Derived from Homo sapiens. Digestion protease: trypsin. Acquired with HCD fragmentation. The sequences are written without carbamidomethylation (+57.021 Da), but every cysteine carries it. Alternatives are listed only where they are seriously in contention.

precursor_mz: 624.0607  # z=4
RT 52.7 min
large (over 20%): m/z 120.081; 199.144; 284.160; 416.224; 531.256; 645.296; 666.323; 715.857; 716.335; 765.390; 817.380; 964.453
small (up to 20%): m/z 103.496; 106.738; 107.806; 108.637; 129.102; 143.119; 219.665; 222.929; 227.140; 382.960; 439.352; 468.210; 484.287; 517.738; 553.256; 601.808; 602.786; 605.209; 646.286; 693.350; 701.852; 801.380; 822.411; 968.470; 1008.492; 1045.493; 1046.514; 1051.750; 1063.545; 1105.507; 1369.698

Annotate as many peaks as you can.
416.22 y4, 531.26 y5 +D, 645.30 y6 +N, 716.34 y7 +A, 817.38 y8 +T, 964.45 y9 +F, 227.14 b2 +[Acetyl]-AL, 284.16 b3 +G, 601.81 b11^2+, 666.32 b12^2+ +E, 715.86 b13^2+ +V, 765.39 b14^2+ +V, 693.35 b19^3+, 1045.49 y10-H2O, 199.14 a2, 120.08 F immonium

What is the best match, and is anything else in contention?
1. [Acetyl]-ALGISPFHEHAEVVFTANDSGPR (0.99)

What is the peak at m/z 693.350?
The identity of the m/z 693.350 peak is b19^3+: the first 19 residues (ALGISPFHEHAEVVFTAND), charge 3+.

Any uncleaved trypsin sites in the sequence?
Zero.

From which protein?
Transthyretin (TTR, P02766), residues 101 to 123.